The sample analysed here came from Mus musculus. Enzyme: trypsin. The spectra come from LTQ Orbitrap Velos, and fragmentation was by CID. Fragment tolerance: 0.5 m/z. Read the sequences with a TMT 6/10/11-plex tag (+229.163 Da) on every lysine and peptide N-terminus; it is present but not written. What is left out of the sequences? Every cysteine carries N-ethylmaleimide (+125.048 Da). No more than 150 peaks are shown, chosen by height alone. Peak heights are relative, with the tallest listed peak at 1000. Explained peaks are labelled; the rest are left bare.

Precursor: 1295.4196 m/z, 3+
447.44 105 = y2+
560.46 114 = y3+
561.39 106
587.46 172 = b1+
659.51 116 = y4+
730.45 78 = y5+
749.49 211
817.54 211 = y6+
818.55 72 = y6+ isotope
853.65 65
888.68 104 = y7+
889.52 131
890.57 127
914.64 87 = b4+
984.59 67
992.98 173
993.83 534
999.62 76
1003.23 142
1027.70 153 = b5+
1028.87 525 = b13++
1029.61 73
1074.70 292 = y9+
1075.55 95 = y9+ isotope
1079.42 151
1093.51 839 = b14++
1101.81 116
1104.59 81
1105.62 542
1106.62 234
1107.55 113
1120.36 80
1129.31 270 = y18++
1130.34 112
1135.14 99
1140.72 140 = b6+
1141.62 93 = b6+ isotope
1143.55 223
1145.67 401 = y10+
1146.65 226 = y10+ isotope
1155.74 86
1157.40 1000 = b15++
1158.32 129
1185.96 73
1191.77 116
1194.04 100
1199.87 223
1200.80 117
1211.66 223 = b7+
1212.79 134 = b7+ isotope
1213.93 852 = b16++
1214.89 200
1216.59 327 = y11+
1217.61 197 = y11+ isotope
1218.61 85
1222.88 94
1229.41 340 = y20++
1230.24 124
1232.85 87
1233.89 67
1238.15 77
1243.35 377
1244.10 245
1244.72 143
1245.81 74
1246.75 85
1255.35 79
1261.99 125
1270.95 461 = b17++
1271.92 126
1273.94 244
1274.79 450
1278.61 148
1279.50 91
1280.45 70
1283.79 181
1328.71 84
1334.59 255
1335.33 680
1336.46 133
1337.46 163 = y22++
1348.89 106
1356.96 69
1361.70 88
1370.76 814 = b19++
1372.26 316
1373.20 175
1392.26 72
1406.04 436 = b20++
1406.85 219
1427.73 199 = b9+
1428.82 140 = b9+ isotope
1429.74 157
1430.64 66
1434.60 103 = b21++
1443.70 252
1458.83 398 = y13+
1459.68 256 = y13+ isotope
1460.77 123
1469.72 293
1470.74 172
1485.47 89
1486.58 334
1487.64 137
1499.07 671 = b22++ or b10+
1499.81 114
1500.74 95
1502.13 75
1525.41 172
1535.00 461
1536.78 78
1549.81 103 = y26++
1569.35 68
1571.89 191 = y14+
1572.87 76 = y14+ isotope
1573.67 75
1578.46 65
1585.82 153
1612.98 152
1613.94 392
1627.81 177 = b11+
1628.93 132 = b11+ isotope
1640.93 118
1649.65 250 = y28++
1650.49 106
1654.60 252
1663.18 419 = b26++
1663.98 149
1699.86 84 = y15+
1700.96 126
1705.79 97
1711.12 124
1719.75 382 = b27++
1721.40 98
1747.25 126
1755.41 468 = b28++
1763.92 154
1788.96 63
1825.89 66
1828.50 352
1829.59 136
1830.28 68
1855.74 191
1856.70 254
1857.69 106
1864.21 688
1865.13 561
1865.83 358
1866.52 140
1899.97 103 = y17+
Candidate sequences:
  KQAQILASEAEKAEQINQAAGEASAVLAK	99%
PTMs: only the fixed ones
Molecular formula: C158[13C]16H295N41[15N]4O53
Precursor error: +4.6 ppm
Matched intensity: 43%
From protein: Stomatin-like protein 2, mitochondrial (Stoml2, Q99JB2)
Residues: 222-250
Organism: Mus musculus